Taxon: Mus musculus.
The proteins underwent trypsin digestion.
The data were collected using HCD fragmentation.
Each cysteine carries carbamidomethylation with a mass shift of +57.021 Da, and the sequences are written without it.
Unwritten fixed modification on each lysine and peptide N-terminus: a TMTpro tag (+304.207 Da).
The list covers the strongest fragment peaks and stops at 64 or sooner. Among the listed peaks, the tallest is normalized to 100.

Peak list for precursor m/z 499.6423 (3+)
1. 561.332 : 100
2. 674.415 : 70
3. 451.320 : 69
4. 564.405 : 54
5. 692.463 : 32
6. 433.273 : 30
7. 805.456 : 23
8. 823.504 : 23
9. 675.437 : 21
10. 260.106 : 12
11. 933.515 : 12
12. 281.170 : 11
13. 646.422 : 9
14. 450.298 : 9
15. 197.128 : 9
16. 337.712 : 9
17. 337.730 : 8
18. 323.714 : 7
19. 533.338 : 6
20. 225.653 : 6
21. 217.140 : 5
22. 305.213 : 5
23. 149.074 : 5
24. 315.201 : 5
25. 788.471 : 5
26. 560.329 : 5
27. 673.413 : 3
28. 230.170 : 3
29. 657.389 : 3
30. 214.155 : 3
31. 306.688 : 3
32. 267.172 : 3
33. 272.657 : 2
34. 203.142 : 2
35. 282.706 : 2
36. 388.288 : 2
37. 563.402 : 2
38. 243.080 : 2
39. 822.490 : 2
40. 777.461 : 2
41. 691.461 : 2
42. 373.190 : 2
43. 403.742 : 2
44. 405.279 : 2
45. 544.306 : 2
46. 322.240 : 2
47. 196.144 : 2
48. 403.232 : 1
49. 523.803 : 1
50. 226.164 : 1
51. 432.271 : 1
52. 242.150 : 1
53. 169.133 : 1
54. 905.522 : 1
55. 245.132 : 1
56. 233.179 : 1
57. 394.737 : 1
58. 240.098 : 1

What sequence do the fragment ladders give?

Precursor at m/z 499.6423 and 3+, hence neutral mass 1495.905 Da.

Stepping through the y ions from the C-terminus, beginning from water plus a proton (19.018):
y1 451.320: +432.302 = K(+304.21)
y2 564.405: +113.085 = L/I
y3 692.463: +128.058 = Q
y4 823.504: +131.041 = M
The gap from the last y ion to the whole peptide (MH+) is 673.41, which corresponds to a gap of unknown composition

The b ions, taken from the N-terminus, build up from a proton (1.007):
b1 433.273: +432.266 = Q with the terminal +304.21
b2 561.332: +128.059 = Q
b3 674.415: +113.083 = L/I
b4 805.456: +131.041 = M
b5 933.515: +128.059 = Q
The gap from the last b ion to the whole peptide (MH+, less water) is 545.39, which corresponds to maybe K(+304.21) + L/I; order not shown

The peptide assignment is QQIMQLK, for which the calculated mass is 1495.904 Da. The steps do not tell L from I, so the letters chosen there are not shown by the ladders.

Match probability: 99%
Fragment ions:
internal QI-28: 214.155
y(1)^2: 226.164
internal QI: 242.150
internal IM: 245.132
internal MQ: 260.106
y(2)^2: 282.706
cleaved tag: 305.213
internal QIM: 373.190
y(4)-17^2: 403.742
a(1): 405.279
b(1): 433.273
y(1): 451.320
a(2): 533.338
b(2)-17: 544.306
b(2): 561.332
y(2): 564.405
a(3): 646.422
b(3)-17: 657.389
b(3): 674.415
y(3)-17: 675.437
y(3): 692.463
a(4): 777.461
b(4): 805.456
y(4): 823.504
a(5): 905.522
b(5): 933.515